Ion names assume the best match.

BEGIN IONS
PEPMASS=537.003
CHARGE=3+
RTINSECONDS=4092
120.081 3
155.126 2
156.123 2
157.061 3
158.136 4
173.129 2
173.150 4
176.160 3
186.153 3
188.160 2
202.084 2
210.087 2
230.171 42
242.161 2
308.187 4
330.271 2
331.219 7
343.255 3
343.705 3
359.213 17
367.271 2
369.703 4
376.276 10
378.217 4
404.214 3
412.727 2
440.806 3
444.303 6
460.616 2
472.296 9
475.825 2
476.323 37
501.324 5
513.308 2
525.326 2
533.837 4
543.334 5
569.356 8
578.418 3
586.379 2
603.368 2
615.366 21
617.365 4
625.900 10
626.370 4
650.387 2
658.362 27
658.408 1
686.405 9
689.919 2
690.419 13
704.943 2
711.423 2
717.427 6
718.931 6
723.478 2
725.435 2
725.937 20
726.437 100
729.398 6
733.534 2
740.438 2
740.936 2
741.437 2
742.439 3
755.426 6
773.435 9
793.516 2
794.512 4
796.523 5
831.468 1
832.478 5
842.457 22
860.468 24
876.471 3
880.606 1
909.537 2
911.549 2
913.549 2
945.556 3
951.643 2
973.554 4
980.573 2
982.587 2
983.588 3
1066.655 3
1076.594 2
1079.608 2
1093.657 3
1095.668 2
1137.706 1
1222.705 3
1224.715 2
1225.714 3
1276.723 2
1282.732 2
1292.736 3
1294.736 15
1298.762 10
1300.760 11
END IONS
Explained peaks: 376.276 y(1) +K(tmt), 733.534 y(2) +K(tmt), 367.271 y(2)^2, 880.606 y(3) +F, 440.806 y(3)^2, 951.643 y(4) +A, 476.323 y(4)^2, 533.837 y(5)^2 +D, 1137.706 y(6) +A, 569.356 y(6)^2, 625.900 y(7)^2 +L, 359.213 b(1) +(tmt)-E, 472.296 b(2) +L, 543.334 b(3) +A, 658.362 b(4) +D, 729.398 b(5) +A, 876.471 b(6) +F, 617.365 b(7)^2 +K(tmt), 525.326 b(3)-H2O, 331.219 a(1), 444.303 a(2), 120.081 imm F, 230.171 cleaved tag
Rank 1: (tmt)-ELADAFK(tmt)K(tmt) 99%
Chemical formula: C66[13C]12H128N13[15N]3O19
Matched intensity: 33%
Taxon: Synechococcus elongatus
Neutral mass: 1607.987 Da

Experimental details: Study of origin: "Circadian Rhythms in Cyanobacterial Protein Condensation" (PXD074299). Taxonomy: Synechococcus elongatus PCC 7942 = FACHB-805. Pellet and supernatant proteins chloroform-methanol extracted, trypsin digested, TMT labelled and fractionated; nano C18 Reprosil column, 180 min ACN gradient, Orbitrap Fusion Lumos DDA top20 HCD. Conditions of this sample: strain: PCC 7942; time: dusk; extract: insoluble pellet fraction. The digest was prepared with trypsin. Instrument and fragmentation method: Orbitrap Fusion Lumos, HCD.